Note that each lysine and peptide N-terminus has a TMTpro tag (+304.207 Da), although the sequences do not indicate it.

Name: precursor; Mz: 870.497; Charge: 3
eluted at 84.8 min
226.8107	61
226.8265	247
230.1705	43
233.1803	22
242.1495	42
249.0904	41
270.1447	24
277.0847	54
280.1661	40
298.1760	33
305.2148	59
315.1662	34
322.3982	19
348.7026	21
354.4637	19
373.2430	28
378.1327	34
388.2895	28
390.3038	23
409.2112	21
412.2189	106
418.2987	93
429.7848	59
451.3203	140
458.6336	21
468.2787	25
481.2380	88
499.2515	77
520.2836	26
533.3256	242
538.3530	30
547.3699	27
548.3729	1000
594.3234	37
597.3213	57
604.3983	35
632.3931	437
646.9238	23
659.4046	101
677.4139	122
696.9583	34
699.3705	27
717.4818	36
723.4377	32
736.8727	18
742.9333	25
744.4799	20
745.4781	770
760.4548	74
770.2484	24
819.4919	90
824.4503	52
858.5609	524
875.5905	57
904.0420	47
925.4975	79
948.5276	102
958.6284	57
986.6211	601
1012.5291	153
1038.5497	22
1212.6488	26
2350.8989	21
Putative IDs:
* IDVIIQPSLNSLSTM[Oxidation]EPK - 99%
Molecular formula: C103[13C]14H199N23[15N]4O36S; Backbone bonds with an ion: 13 of 17; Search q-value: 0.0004; Species: Bdellovibrio bacteriovorus; Precursor neutral mass: 2608.469 Da; Order taken from the database: P7-N10, S11-L12
Ions assigned: 451.3203 -> y1 | 548.3729 -> y2 | 677.4139 -> y3 | 824.4503 -> y4 | 925.4975 -> y5 | 1012.5291 -> y6 | 1212.6488 -> y8 | 418.2987 -> b1 | 533.3256 -> b2 | 632.3931 -> b3 | 745.4781 -> b4 | 858.5609 -> b5 | 986.6211 -> b6 | 659.4046 -> y3-H2O | 760.4548 -> y4-CH4SO | 948.5276 -> y6-CH4SO | 390.3038 -> a1 | 604.3983 -> a3 | 717.4818 -> a4 | 958.6284 -> a6 | 242.1495 -> int(IQ) | 249.0904 -> int(TM[Oxidation]) | 277.0847 -> int(M[Oxidation]E) | 280.1661 -> int(PSL-H2O) | 298.1760 -> int(PSL) | 315.1662 -> int(SLN) | 378.1327 -> int(TM[Oxidation]E) | 412.2189 -> int(PSLN) | 499.2515 -> int(PSLNS) | 305.2148 -> tag ion

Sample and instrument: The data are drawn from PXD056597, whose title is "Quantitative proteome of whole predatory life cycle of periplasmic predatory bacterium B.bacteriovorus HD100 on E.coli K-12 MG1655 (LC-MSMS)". Material from Bdellovibrio bacteriovorus HD100 was analysed. Enzyme: trypsin. These spectra were measured on Orbitrap Fusion Lumos.